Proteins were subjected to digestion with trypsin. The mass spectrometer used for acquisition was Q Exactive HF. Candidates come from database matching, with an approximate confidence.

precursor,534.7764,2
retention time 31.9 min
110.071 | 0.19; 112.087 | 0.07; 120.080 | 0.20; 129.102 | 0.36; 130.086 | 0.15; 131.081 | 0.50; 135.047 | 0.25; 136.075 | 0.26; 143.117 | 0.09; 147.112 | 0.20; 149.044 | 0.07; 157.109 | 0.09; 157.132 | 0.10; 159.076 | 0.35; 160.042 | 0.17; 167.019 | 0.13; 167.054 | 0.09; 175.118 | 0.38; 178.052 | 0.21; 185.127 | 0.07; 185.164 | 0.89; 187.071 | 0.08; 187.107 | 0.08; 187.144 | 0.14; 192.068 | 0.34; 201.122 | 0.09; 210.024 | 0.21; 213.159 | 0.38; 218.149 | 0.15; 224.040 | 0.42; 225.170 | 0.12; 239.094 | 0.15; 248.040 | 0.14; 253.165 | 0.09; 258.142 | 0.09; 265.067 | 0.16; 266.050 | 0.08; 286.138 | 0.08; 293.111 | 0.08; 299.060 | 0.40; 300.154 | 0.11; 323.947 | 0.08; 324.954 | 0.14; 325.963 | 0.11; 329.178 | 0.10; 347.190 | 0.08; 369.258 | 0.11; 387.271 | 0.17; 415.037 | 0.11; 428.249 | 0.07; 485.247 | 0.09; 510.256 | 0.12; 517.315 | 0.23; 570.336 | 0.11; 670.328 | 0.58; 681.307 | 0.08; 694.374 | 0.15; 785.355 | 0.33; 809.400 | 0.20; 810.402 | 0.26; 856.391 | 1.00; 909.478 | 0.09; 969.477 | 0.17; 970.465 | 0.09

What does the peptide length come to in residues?
Peptide length = 9 residues.

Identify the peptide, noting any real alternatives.
VLADGQFYR (99%)

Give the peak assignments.
imm. R-NH3 = 112.087; imm. F = 120.080; imm. Y = 136.075; y1-H2O = 157.109; y1 = 175.118; a2 = 185.164; b2 = 213.159; int. LAD = 300.154; y3 = 485.247; y5 = 670.328; y6 = 785.355; y7 = 856.391; y8 = 969.477

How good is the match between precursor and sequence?
The error is -1.6 ppm, given a calculated m/z of 534.7773.

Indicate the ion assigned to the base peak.
The peak at m/z 856.391 comes from y7, that is, the last 7 residues (ADGQFYR), charge 1+.

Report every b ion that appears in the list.
b2.

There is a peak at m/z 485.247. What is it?
m/z 485.247 = y3; the last 3 residues (FYR), charge 1+.